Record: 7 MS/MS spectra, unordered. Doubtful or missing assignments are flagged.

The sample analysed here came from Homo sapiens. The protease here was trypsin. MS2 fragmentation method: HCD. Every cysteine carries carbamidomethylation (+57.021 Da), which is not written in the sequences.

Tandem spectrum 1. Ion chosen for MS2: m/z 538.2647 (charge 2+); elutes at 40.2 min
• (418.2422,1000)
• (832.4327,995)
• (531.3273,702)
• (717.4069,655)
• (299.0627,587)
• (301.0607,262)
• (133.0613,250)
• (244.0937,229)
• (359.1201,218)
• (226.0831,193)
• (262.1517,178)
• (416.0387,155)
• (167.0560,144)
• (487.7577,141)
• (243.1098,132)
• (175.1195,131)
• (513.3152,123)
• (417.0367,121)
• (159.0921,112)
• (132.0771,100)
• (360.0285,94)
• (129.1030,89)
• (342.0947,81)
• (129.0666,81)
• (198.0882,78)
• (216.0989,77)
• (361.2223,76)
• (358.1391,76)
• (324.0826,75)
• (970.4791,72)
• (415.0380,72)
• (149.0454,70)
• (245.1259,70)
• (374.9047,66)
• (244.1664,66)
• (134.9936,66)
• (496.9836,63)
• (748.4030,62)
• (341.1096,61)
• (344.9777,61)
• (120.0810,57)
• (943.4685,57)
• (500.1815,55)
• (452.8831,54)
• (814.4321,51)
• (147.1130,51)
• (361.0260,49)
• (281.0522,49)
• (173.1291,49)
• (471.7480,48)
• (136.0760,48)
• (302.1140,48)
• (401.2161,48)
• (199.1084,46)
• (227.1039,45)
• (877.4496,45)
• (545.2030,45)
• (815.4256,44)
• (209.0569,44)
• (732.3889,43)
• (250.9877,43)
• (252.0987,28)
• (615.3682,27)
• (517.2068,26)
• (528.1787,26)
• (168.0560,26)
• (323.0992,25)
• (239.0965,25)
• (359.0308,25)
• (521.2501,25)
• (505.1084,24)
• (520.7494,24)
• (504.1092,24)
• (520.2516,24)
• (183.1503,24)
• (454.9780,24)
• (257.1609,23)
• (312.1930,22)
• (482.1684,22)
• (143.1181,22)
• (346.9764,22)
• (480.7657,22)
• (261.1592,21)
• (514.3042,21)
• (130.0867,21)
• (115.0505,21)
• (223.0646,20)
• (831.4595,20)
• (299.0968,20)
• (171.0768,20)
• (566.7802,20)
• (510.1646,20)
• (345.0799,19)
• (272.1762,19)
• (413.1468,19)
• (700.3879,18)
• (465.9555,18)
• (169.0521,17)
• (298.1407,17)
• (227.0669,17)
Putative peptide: N(+0.98)QDWLGVSR, probability 70%; else NQ(+0.98)DWLGVSR, probability 30%
Protein match: Melanocyte protein PMEL (PMEL, P40967); Location: 29-37
Peaks accounted for (first sequence):
418.2422  y4+
832.4327  y7+
531.3273  y5+
717.4069  y6+
244.0937  b2+
359.1201  b3+
226.0831  b2-H2O+
262.1517  y2+
175.1195  y1+
513.3152  y5-H2O+
159.0921  imm W
342.0947  b3-NH3+
216.0989  a2+
361.2223  y3+
245.1259  y2-NH3+
341.1096  b3-H2O+
943.4685  y8-NH3+
471.7480  y8-H2O++
302.1140  internal DW
401.2161  y4-NH3+
545.2030  b4+
517.2068  a4+
528.1787  b4-NH3+
257.1609  y5-H2O++
514.3042  y5-NH3+
227.0669  b2-NH3+

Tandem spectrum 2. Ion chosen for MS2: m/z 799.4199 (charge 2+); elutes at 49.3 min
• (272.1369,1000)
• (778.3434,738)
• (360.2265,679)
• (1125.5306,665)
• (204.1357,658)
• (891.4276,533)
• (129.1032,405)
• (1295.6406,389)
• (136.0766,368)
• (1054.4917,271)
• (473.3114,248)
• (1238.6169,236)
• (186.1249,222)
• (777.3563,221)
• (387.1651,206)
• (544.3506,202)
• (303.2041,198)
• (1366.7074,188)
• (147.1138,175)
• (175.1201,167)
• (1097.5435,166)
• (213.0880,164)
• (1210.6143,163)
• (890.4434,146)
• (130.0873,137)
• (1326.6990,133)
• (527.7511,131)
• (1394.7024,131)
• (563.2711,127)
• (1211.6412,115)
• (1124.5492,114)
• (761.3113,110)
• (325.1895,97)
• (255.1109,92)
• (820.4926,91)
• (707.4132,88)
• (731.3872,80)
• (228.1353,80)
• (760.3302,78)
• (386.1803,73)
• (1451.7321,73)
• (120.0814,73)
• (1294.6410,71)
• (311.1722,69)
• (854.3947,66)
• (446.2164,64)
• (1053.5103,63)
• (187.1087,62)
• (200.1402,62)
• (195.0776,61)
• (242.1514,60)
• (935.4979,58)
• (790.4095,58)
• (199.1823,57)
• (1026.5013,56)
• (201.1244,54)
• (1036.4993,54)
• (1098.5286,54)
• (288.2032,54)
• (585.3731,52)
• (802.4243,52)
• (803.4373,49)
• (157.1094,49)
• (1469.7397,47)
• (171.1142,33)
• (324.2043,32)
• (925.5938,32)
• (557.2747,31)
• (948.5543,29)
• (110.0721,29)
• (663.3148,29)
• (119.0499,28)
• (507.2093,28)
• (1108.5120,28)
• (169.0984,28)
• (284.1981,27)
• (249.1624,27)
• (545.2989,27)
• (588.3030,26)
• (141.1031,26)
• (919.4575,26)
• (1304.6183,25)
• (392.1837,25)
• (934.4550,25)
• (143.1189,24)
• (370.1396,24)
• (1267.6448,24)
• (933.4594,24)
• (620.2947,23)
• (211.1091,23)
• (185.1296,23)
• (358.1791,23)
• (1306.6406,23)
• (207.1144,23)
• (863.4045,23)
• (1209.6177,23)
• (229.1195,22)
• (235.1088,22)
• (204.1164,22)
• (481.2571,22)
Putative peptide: RN(+0.98)DYLDIYAIGVGK, probability 99%
Chemical formula: C72H112N18O23; Protein match: Complement C2 (C2, P06681); Location: 402-415; Order not fixed by the main ion series: R1-N2, Y4-L5
Peaks accounted for:
272.1369  b2+
778.3434  b6+
360.2265  y4+
1125.5306  b9+
204.1357  y2+
891.4276  b7+
129.1032  y1-H2O+
1295.6406  b11+
136.0766  imm Y
1054.4917  b8+
473.3114  y5+
1238.6169  b10+
186.1249  y2-H2O+
387.1651  b3+
544.3506  y6+
303.2041  y3+
1366.7074  a12+
147.1138  y1+
1210.6143  a10+
130.0873  y1-NH3+
1326.6990  y12+
527.7511  b8++
1394.7024  b12+
563.2711  b9++
761.3113  b6-NH3+
255.1109  b2-NH3+
820.4926  y8+
707.4132  y7+
760.3302  b6-H2O+
1451.7321  b13+
446.2164  b7++
187.1087  y2-NH3+
242.1514  internal AIG
790.4095  precursor-H2O++
1026.5013  a8+
201.1244  internal LD-CO
171.1142  internal IG
663.3148  b5+
507.2093  internal N(+0.98)DYL
1108.5120  b9-NH3+
392.1837  internal DYL
143.1189  internal IG-CO
370.1396  b3-NH3+
1267.6448  a11+
185.1296  internal AI
207.1144  internal YA-CO
229.1195  internal LD
235.1088  internal YA

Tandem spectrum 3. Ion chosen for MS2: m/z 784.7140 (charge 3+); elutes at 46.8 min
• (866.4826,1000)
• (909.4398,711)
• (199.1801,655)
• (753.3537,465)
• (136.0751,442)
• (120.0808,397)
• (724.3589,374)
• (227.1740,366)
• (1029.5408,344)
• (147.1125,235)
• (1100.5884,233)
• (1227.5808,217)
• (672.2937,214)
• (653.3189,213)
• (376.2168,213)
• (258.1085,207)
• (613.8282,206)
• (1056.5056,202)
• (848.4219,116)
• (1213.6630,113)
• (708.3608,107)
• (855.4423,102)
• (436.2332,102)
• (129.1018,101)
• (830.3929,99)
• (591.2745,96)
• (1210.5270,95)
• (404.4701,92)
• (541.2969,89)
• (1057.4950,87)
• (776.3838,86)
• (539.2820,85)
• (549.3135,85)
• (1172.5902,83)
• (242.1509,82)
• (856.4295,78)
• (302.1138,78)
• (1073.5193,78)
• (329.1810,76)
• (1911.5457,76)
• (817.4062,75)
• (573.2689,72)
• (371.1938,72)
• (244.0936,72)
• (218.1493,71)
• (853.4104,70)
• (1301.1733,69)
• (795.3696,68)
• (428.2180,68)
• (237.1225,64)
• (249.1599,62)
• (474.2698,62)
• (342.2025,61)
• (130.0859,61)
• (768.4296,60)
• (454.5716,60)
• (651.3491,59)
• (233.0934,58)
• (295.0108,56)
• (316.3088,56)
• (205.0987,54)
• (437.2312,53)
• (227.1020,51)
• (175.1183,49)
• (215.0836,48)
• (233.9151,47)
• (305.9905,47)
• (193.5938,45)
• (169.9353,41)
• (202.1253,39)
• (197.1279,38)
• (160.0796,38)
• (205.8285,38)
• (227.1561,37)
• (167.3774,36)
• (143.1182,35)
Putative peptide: IIMTSSASGIYGNFGQANYSAAK selected as M+1, probability 90%
Chemical formula: C103H159N27O34S; Protein match: Peroxisomal multifunctional enzyme type 2 (HSD17B4, P51659); Location: 146-168; Order not fixed by the main ion series: M3-G9, I10-Y11, G12-N13, G15-Q16, S20-A21
Peaks accounted for:
909.4398  y9+
199.1801  a2+
136.0751  imm Y
120.0808  imm F
724.3589  y7+
227.1740  b2+
147.1125  y1+
1227.5808  y12+
653.3189  y6+
376.2168  y4+
1056.5056  y10+
848.4219  b9+
129.1018  y1-H2O+
830.3929  b9-H2O+
1210.5270  y12-NH3+
539.2820  y5+
329.1810  internal ASGI
218.1493  y2+
130.0859  y1-NH3+
233.0934  internal MT
205.0987  internal FG
215.0836  internal MT-H2O

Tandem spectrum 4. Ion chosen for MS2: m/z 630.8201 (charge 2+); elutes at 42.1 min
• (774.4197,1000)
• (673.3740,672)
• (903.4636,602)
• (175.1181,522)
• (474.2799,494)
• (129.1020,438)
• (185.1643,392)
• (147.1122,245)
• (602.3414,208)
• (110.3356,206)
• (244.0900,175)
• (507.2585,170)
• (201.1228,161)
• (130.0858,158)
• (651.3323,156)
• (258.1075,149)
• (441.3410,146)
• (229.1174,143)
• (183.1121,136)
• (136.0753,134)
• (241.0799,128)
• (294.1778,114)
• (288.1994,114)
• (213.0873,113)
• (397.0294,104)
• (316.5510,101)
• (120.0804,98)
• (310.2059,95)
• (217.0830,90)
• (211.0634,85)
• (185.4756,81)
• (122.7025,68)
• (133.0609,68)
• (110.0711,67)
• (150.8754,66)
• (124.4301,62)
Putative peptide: LDQETAQWLR selected as M+1, probability 90%
Chemical formula: C55H86N16O18; Protein match: Phosphopentomutase (PGM2, Q96G03); Location: 15-24; Order not fixed by the main ion series: L1-D2
Peaks accounted for:
774.4197  y6+
673.3740  y5+
903.4636  y7+
175.1181  y1+
474.2799  y3+
602.3414  y4+
244.0900  internal DQ
507.2585  y8-H2O++
201.1228  a2+
258.1075  internal QE
229.1174  b2+
288.1994  y2+

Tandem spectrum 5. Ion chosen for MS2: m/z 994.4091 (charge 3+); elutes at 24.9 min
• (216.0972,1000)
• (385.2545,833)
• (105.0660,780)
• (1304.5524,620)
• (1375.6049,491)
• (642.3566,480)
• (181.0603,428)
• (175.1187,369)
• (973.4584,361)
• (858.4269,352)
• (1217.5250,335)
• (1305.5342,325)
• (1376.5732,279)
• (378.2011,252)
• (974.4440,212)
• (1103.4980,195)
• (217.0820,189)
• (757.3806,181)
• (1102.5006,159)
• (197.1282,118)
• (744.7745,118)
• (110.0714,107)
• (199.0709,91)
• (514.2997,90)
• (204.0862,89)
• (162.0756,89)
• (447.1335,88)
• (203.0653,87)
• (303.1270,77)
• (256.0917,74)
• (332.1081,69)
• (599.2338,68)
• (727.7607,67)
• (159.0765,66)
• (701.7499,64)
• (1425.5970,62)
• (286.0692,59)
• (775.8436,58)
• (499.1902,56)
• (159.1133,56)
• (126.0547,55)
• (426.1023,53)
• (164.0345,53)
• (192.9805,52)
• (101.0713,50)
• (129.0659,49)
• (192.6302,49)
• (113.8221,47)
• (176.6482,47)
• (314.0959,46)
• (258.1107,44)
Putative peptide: SQSDLDDQHDYDSVASDEDTDQEPLR selected as M+1, probability 75%; else SQSDLDDQ(+0.98)HDYDSVASDEDTDQEPLR, probability 10%
Protein match: ARF GTPase-activating protein GIT1 (GIT1, Q9Y2X7); Location: 373-398
Peaks accounted for (first sequence):
216.0972  b2+
385.2545  y3+
1304.5524  y11+
1375.6049  y12+
642.3566  y5+
175.1187  y1+
973.4584  y8+
858.4269  y7+
1217.5250  y10+
1103.4980  y9+ 13C
217.0820  internal DT
757.3806  y6+
1102.5006  y9+
744.7745  b13-H2O++
110.0714  imm H
199.0709  b2-NH3+
514.2997  y4+
447.1335  internal SDED
203.0653  internal SD
303.1270  b3+
332.1081  internal SDE
159.0765  internal AS
701.7499  b12-NH3++
101.0713  imm Q
314.0959  internal SDE-H2O

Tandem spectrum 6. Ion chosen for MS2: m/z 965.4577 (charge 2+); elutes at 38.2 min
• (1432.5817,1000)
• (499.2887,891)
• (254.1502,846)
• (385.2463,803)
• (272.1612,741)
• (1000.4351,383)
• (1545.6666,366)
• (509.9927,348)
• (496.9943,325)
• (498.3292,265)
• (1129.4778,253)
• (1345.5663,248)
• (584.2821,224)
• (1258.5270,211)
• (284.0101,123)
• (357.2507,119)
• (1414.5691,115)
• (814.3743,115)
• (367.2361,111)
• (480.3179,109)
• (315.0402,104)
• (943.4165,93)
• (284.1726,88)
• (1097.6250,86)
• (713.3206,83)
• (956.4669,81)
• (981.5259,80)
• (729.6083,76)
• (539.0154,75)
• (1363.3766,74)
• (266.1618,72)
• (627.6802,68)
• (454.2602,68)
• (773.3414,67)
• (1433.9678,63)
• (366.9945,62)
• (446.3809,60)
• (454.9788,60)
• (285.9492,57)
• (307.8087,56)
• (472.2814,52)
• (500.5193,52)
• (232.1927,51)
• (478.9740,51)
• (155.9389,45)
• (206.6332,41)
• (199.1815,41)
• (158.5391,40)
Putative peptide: GTILISSEEGETEANN(+0.98)HK, probability 60%; else GTILISSEEGETEAN(+0.98)NHK, probability 35%
Protein match: SUMO-activating enzyme subunit 2 (UBA2, Q9UBT2); Location: 487-504
Peaks accounted for (first sequence):
1432.5817  y13+
254.1502  b3-H2O+
385.2463  b4+
272.1612  b3+
1000.4351  y9+
1545.6666  y14+
498.3292  b5+
1129.4778  y10+
1345.5663  y12+
584.2821  y5+
1258.5270  y11+
357.2507  a4+
1414.5691  y13-H2O+
814.3743  y7+
367.2361  b4-H2O+
480.3179  b5-H2O+
943.4165  y8+
284.1726  y2+
713.3206  y6+
956.4669  precursor-H2O++
266.1618  y2-H2O+
773.3414  y14++

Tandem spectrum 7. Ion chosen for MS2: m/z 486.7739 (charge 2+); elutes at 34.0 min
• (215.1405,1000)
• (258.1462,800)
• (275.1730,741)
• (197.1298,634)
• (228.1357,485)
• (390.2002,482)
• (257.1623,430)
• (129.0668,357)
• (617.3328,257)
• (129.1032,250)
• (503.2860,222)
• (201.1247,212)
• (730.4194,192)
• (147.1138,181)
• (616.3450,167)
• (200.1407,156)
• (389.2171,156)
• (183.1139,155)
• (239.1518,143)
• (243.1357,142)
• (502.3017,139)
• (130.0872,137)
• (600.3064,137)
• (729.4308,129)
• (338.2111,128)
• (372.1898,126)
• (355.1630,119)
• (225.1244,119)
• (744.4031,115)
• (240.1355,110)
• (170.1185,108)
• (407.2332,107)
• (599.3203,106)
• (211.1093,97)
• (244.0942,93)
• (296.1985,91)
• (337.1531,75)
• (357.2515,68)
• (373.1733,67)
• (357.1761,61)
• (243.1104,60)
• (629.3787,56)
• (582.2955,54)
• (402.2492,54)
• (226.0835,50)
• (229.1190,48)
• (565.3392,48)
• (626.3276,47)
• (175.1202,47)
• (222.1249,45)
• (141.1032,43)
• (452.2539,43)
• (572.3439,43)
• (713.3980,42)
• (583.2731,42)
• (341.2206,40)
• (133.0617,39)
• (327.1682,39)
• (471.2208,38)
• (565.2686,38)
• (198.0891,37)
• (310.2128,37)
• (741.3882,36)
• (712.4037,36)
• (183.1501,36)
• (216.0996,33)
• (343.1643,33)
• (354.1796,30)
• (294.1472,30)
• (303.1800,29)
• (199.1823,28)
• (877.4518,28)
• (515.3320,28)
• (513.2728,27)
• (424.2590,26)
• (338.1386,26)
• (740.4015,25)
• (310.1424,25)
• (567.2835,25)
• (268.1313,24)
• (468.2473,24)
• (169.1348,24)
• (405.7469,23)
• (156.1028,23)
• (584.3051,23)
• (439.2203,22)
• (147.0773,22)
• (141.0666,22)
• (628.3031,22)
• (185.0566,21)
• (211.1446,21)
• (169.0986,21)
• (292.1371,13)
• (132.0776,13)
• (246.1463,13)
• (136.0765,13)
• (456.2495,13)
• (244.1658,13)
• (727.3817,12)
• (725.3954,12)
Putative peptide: EILNIN(+0.98)QK, probability 99%
Chemical formula: C42H73N11O15; Protein match: Complement C2 (C2, P06681); Location: 394-401; Order not fixed by the main ion series: E1-I2
Peaks accounted for:
215.1405  a2+
258.1462  y2-NH3+
275.1730  y2+
228.1357  internal LN
390.2002  y3+
257.1623  y2-H2O+
617.3328  y5+
129.1032  y1-H2O+
503.2860  y4+
201.1247  internal IN(+0.98)-CO
730.4194  y6+
147.1138  y1+
200.1407  internal LN-CO
243.1357  b2+
130.0872  y1-NH3+
600.3064  y5-NH3+
338.2111  b3-H2O+
372.1898  y3-H2O+
225.1244  b2-H2O+
244.0942  internal N(+0.98)Q
373.1733  y3-NH3+
229.1190  internal IN(+0.98)
565.3392  b5-H2O+
452.2539  b4-H2O+
341.2206  internal ILN
471.2208  internal NIN(+0.98)Q
216.0996  internal N(+0.98)Q-CO
343.1643  internal NIN(+0.98)
456.2495  internal LNIN(+0.98)